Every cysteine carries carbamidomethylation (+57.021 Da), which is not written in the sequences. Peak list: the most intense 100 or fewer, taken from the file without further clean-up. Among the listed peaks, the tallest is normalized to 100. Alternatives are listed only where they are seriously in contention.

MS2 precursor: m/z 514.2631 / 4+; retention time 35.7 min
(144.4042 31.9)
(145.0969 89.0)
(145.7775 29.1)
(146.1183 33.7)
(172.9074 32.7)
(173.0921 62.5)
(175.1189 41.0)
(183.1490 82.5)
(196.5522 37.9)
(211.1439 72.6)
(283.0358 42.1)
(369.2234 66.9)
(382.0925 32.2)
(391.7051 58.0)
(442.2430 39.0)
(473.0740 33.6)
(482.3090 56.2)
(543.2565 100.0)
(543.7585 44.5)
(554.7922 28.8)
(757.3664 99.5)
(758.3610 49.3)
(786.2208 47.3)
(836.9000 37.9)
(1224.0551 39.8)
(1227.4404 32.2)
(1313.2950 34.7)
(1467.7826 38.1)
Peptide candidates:
- TAPLVGSTELSTDDRAHQR | weak, 60%
Fragment annotation: 543.2565 [y9^2], 145.0969 [a2], 173.0921 [b2], 391.7051 [y6^2], 543.7585 [y9^2+i], 175.1189 [y1]

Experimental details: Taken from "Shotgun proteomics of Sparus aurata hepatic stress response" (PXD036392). The sample was obtained from Sparus aurata. Conditions of this sample: material: liver; trial: overcrowding; time: 54 days. The digestion used trypsin. Instrument used: Q Exactive.